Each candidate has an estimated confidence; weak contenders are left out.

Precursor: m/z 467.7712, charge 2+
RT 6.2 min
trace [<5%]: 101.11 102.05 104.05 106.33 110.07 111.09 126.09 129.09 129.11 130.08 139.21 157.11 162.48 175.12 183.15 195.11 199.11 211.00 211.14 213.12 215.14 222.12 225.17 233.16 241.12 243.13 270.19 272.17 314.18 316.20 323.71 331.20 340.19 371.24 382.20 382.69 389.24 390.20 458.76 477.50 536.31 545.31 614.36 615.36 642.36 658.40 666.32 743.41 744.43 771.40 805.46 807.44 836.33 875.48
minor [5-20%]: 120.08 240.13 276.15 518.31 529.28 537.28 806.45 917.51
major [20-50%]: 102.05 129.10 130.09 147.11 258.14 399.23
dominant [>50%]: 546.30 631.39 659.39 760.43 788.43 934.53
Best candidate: RLEFIEK
ID confidence: 0.85
Also possible: RLEFLEK (0.15)
Mass alone cannot separate the I and L versions.
Mods: none | Molecular formula: C43H71N11O12 | Theoretical neutral mass: 933.5284 Da | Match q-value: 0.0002 | Residues the ladder does not order: R1-L2
Matched peaks (first sequence): 101.11 is Imm-K | 102.05 is Imm-E | 120.08 is Imm-F | 129.10 is y1-H2O | 129.11 is a1 | 130.09 is y1-NH3 | 147.11 is y1 | 215.14 is internal-LE-CO | 243.13 is internal-LE | 258.14 is y2-H2O | 270.19 is b2 | 276.15 is y2 | 371.24 is a3 | 389.24 is y3 | 390.20 is internal-LEF | 399.23 is b3 | 458.76 is p-H2O++ | 518.31 is a4 | 529.28 is b4-NH3 | 536.31 is y4 | 546.30 is b4 | 631.39 is a5 | 642.36 is b5-NH3 | 659.39 is b5 | 760.43 is a6 | 771.40 is b6-NH3 | 788.43 is b6 | 934.53 is p

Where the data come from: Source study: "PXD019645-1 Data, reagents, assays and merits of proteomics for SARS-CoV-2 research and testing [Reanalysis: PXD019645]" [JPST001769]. The proteins underwent trypsin digestion. Instrument = Orbitrap Fusion Lumos.